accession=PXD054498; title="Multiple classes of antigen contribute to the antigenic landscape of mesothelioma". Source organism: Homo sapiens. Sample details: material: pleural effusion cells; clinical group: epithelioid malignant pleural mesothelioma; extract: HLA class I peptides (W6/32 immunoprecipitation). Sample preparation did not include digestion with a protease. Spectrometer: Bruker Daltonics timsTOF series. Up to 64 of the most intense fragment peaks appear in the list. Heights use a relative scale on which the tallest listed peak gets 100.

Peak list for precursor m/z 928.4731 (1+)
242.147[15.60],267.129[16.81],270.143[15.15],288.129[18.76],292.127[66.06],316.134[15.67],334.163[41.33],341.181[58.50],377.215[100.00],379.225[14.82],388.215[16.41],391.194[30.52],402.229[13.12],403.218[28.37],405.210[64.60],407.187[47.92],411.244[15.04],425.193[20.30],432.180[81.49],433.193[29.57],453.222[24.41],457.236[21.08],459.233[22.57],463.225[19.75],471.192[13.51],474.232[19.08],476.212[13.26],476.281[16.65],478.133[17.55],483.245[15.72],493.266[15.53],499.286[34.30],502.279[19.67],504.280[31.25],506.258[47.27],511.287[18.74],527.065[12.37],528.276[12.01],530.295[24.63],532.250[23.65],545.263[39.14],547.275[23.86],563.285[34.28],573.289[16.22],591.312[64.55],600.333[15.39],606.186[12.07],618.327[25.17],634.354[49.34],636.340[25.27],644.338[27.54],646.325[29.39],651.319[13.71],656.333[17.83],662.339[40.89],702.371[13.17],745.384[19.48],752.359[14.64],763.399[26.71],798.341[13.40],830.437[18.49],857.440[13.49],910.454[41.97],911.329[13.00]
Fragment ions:
| m/z | ion |
|---|---|
| 267.13 | y2 |
| 425.19 | y4 |
| 857.44 | y8 |
| 292.13 | b3 |
| 405.21 | b4 |
| 504.28 | b5 |
| 591.31 | b6 |
| 662.34 | b7 |
| 763.40 | b8 |
| 407.19 | y4-H2O |
| 506.26 | y5-H2O |
| 573.29 | b6-H2O |
| 644.34 | b7-H2O |
| 745.38 | b8-H2O |
| 377.22 | a4 |
| 476.28 | a5 |
| 634.35 | a7 |
| 910.45 | parent-H2O |
Peptide call: AYGLVSATF (prob. 0.99)
Formula: C44H65N9O13; Explained intensity: 41%; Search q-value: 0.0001; Measured neutral mass: 927.466 Da; Order taken from the database: Y2-G3